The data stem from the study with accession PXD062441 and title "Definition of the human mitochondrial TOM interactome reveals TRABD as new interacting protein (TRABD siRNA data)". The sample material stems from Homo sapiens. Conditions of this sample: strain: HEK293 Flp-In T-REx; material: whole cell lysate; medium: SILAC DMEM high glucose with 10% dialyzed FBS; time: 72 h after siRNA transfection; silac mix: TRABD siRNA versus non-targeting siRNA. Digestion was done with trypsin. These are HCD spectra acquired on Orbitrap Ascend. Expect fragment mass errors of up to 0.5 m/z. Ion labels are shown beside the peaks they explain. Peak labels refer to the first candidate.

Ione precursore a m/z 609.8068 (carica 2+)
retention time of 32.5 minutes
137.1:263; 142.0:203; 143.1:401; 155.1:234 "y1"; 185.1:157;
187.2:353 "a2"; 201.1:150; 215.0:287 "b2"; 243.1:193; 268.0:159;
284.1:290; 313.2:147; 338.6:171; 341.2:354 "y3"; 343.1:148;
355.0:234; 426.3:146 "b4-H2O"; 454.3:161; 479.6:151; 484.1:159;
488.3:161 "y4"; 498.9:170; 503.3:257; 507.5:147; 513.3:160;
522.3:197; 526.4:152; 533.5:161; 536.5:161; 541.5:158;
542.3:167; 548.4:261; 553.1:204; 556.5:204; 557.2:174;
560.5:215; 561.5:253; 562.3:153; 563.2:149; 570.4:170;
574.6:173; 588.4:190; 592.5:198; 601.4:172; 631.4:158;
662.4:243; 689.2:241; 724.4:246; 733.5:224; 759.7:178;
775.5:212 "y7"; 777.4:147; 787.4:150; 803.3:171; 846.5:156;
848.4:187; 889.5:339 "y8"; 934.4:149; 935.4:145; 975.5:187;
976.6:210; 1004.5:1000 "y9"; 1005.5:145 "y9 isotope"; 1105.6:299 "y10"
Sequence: LTDNGTEFSVK(+8.01) 99%
Calculated monoisotopic mass: 1217.6019 Da
Error: -2.4 ppm
Matched intensity: 26%
Bond coverage: 7 of 10
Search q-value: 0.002
Protein: Kinesin-like protein KIF11 (KIF11, P52732)
Observed mass: 1217.599 Da
Stretches of unproven order: G5-E7, S9-V10